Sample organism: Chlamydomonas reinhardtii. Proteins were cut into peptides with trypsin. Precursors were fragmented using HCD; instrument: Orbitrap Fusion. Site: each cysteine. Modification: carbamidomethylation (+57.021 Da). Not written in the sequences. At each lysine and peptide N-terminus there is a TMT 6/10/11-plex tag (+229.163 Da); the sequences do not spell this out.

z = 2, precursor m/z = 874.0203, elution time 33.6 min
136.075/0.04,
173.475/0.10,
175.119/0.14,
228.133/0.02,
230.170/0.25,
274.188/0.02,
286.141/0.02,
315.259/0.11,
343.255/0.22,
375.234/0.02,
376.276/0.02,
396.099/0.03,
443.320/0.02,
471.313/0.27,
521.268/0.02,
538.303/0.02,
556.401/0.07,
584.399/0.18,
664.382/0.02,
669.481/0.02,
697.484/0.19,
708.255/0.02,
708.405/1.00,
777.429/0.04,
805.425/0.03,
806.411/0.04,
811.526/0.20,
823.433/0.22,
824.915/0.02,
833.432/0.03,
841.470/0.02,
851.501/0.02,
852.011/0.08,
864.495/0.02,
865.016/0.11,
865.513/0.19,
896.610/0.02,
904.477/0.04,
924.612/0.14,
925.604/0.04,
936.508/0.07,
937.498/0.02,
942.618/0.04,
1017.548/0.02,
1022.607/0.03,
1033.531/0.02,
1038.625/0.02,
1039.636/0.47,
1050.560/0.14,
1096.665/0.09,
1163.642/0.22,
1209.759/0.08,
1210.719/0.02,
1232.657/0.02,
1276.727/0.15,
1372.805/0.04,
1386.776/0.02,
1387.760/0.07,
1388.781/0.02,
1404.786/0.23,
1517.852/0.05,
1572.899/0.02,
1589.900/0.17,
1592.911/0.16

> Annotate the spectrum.
- y6, 708.405
- b7, 1039.636
- b2, 471.313
- tag ion, 230.170
- y12, 1404.786
- y7, 823.433
- b1, 343.255
- y10, 1163.642
- b5, 811.526
- b4, 697.484
- p-NH3++, 865.513
- b3, 584.399
- y11, 1276.727
- y1, 175.119
- b6, 924.612
- y9, 1050.560
- a1, 315.259
- p-H2O++, 865.016
- b8, 1096.665
- y12-NH3, 1387.760
- a3, 556.401
- y8, 936.508
- b10, 1372.805
- y7-NH3, 806.411
- immonium Y, 136.075
- y7-H2O, 805.425
- b7-NH3, 1022.607
- y4-NH3, 521.268
- y12-H2O, 1386.776
- y3, 375.234
- int LN, 228.133
- a6, 896.610
- a2, 443.320
- int LN(deam)G, 286.141
- y9-NH3, 1033.531
- y4, 538.303
- y2, 274.188

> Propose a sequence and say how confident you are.
IQILNLN(deam)GLYTVR (very high)

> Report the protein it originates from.
FAS1 domain-containing protein (CHLRE_09g393450v5, A0A2K3DDB9), residues 1224 to 1236.

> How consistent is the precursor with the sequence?
A theoretical m/z of 874.0194 puts the error at +1.0 ppm.

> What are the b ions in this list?
b1, b2, b3, b4, b5, b6, b7, b8 and b10.

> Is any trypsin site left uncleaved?
None were missed.